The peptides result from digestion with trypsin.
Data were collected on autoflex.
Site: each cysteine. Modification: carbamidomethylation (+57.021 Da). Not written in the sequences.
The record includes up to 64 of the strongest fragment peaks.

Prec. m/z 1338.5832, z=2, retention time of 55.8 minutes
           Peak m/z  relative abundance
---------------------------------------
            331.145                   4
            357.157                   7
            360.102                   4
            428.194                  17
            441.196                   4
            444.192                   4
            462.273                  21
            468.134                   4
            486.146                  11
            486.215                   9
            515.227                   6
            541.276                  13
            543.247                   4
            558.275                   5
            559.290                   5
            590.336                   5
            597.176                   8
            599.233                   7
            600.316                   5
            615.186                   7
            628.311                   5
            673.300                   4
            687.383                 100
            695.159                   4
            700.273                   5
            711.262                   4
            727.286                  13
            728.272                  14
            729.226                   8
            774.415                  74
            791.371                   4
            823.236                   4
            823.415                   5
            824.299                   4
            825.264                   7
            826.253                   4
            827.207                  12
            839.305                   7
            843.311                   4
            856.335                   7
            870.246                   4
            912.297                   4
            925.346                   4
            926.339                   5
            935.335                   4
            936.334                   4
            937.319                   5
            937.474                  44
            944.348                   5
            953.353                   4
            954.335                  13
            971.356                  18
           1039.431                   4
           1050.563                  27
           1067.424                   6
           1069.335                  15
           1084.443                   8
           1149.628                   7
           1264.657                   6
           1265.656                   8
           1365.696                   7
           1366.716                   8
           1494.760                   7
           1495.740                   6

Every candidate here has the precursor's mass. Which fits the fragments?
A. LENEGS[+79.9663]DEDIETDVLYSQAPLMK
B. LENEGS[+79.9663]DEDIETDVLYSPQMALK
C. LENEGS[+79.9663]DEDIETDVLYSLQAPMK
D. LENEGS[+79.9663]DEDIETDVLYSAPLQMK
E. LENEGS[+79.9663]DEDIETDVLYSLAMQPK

The answer is B, LENEGS[+79.9663]DEDIETDVLYSPQMALK.

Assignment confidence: 99%
Marked peaks:
ion	m/z
internal-QMA	331.15
internal-PQM	357.16
internal-DED	360.10
internal-PQMA	428.19
internal-SPQM	444.19
y(4)	462.27
b(4)	486.22
internal-PQMAL	541.28
b(5)	543.25
y(5)	590.34
y(6)	687.38
b(7)-H3PO4	727.29
y(7)	774.42
b(7)	825.26
b(8)-H3PO4	856.34
y(8)	937.47
b(9)-H3PO4	971.36
y(9)	1050.56
b(9)	1069.34
b(10)-H3PO4	1084.44
y(10)	1149.63
y(11)	1264.66
y(11) isotope	1265.66
y(12)	1365.70
y(13)	1494.76